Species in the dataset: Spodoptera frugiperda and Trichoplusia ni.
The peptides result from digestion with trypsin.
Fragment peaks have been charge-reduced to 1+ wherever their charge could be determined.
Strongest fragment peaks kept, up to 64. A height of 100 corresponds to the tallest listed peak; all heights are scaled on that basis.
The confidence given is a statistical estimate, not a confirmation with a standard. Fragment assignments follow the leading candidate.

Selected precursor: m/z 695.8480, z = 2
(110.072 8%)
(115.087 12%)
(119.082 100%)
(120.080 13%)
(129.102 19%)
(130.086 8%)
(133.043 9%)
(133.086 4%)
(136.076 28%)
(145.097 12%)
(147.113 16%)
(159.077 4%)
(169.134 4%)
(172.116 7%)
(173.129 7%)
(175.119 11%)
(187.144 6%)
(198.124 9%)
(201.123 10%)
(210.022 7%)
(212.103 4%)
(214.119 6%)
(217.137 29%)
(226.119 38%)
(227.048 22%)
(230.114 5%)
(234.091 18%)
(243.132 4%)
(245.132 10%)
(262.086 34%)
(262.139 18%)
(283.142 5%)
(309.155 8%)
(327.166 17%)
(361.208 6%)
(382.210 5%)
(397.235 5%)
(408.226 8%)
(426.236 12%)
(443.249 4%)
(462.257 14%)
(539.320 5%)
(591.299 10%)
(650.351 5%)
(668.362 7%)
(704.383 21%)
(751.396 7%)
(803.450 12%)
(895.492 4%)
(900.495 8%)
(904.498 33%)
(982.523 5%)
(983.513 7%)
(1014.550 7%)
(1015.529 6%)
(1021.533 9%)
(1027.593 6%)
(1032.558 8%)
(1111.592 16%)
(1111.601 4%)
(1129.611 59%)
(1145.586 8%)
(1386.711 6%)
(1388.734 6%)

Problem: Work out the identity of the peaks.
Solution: 129.102 -> y1-H2O | 130.086 -> y1-NH3 | 133.043 -> Imm-C(cam) | 147.113 -> y1 | 234.091 -> a2 | 262.086 -> b2 | 262.139 -> y2 | 309.155 -> internal PQT-H2O | 327.166 -> internal PQT | 361.208 -> y3 | 426.236 -> internal PQTV | 443.249 -> internal TVLE | 462.257 -> y4 | 539.320 -> internal PQTVL | 591.299 -> y5 | 668.362 -> internal PQTVLE | 704.383 -> y6 | 803.450 -> y7 | 904.498 -> y8 | 1014.550 -> y9-H2O | 1015.529 -> y9-NH3 | 1032.558 -> y9 | 1111.601 -> y10-H2O | 1129.611 -> y10

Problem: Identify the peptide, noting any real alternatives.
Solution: TC[+57.0215]PQTVLETVDK, 99%

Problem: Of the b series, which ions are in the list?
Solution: b2.

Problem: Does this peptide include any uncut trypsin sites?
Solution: It has none.

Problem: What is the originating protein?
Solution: Mediator of RNA polymerase II transcription subunit 25 (LOC118277503, A0A9R0DG77, Spodoptera frugiperda), residues 81 to 92 (shared; other genes: 1).

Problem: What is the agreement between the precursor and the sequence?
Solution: The m/z should be 695.8478 in theory, so the error is +0.3 ppm.